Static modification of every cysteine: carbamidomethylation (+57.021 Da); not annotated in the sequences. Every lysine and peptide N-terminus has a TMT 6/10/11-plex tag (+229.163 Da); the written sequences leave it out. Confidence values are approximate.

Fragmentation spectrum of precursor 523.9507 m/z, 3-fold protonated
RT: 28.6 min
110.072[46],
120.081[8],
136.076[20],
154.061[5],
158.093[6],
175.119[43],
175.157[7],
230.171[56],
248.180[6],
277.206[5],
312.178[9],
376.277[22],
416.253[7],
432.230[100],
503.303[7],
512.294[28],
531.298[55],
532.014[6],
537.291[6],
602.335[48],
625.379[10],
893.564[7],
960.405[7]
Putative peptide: SDVAIDDISLHR
Conf.: 0.99
Also possible: none
Mods: only the fixed ones
Molecular formula: C64[13C]4H113N18[15N]O23
Calculated mass: 1568.8361 Da
Mass error: -3.7 ppm
Bonds covered: 7 of 11
Species: Danio rerio
Neutral mass: 1568.830 Da
Order taken from the database: S1-D2, I5-D7, S9-L10
Marked peaks: Imm-H 110.072; y1-NH3 158.093; y1 175.119; whole tag 230.171; y2 312.178; b2 432.230; a3 503.303; y4 512.294; b3 531.298; b4 602.335; y5 625.379

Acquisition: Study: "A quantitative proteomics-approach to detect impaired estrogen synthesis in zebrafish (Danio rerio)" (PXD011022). Organism of origin: Danio rerio. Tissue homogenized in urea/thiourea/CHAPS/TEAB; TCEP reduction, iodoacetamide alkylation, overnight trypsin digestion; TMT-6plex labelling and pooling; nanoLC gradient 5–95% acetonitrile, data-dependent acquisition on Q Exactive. The sample: material: liver; time: 21 days exposure. For digestion, trypsin was used. MS/MS acquired on Q Exactive.